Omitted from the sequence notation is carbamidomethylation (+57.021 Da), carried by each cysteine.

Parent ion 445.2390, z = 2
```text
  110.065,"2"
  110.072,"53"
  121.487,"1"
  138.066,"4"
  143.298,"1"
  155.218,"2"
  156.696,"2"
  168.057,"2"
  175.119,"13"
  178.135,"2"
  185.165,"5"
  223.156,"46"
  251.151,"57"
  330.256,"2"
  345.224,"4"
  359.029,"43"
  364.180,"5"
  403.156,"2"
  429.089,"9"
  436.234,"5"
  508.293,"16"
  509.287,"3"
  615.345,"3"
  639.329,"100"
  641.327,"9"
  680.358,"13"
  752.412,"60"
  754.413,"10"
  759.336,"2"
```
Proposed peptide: HLMYAVR
Confidence: 99%
Modifications: none
Chemical formula: C40H64N12O9S
Calculated monoisotopic mass: 888.4640 Da
Precursor mass error: -0.6 ppm
Cleavages seen: 5 of 6
Neutral mass: 888.463 Da
Order taken from the database: A5-V6
Fragment assignments: y1 175.119; y3 345.224; y4 508.293; y5 639.329; y6 752.412; b2 251.151; b3-H2O 364.180; a2 223.156; precursor-H2O²⁺ 436.234; imm H 110.072

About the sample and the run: The sample analysed here came from Homo sapiens. Fragmentation | HCD.